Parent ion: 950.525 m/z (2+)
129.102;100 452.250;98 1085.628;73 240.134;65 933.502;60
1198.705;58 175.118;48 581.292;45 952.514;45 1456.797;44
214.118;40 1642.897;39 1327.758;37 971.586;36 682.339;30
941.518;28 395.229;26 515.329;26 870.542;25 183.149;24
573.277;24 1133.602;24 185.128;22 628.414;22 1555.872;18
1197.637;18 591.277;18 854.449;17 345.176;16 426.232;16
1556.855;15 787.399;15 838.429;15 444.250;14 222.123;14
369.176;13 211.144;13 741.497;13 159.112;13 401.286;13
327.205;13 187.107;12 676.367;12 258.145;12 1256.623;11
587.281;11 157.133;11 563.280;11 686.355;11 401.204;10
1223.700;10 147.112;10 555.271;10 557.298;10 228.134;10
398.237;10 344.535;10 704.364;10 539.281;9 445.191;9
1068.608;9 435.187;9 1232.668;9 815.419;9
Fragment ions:
175.12	y1+ +R
401.29	y3+ +LL
515.33	y4+ +N
628.41	y5+ +L
741.50	y6+ +L
870.54	y7+ +E
971.59	y8+ +T
1085.63	y9+ +N
1198.71	y10+ +L
1327.76	y11+ +E
1456.80	y12+ +E
1555.87	y13+ +V
1642.90	y14+ +S
258.15	b2+ +EK
345.18	b3+ +S
444.25	b4+ +V
815.42	b7+ +EEL
1068.61	y9-NH3+
240.13	b2-H2O+
426.23	b4-H2O+
555.27	b5-H2O+
854.45	b15-H2O++
941.52	precursor-H2O++
159.11	int(SV-CO)
187.11	int(SV)
228.13	int(LN)
445.19	int(SVEE)
Likeliest peptide: EKSVEELNTELLNLLR (confident)
Modified residues: none; Molecular formula: C82H142N22O29; Monoisotopic mass: 1899.0313 Da; Intensity explained: 45%; From protein: Large ribosomal subunit protein uL29 (rpmC, P0A7M8); Position in protein: 8-23

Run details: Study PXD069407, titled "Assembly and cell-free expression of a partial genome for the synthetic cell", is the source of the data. The sample: material: cell-free expression reaction (PURE system); time: 16 h at 37 °C; extract: tryptic digest. The digestion used trypsin. Acquisition instrument: Q Exactive.